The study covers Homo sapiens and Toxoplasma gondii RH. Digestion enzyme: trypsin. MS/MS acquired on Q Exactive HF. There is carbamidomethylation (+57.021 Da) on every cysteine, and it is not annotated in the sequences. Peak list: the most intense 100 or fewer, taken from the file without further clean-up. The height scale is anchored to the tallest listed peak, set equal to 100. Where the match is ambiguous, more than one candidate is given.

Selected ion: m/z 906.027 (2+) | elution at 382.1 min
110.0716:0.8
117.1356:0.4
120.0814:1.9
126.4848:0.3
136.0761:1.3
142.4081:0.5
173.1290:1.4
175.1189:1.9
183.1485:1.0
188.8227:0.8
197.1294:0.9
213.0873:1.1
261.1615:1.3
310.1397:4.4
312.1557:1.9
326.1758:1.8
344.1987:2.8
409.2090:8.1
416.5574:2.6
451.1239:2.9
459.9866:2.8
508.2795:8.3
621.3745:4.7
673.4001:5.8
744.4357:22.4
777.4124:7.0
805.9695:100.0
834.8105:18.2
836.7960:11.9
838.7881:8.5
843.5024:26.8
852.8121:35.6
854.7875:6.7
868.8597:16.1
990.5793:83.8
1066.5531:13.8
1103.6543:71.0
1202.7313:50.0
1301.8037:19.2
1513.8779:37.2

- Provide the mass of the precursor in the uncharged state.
  With 1.00728 as the proton mass, (m/z − 1.00728) × 2 = 1810.039 Da.

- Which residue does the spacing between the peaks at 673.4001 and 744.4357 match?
  Here the gap is 71.0356, a match for alanine (A) with its residue mass of 71.0371.

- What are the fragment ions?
  120.0814 = imm F, 173.1290 = a2, 175.1189 = y1, 213.0873 = int. PD, 261.1615 = int. LF, 310.1397 = int. PPD, 312.1557 = int. PDV, 409.2090 = int. PPDV, 508.2795 = int. PPDVV, 673.4001 = y6, 744.4357 = y7, 805.9695 = y15 2+, 843.5024 = y8, 990.5793 = y9, 1103.6543 = y10, 1202.7313 = y11, 1301.8037 = y12, 1513.8779 = y14

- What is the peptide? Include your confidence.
  LSPPDVVLFVAVASQLR [very strong]

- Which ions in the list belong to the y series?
  y1, y6, y7, y8, y9, y10, y11, y12, y14 and y15.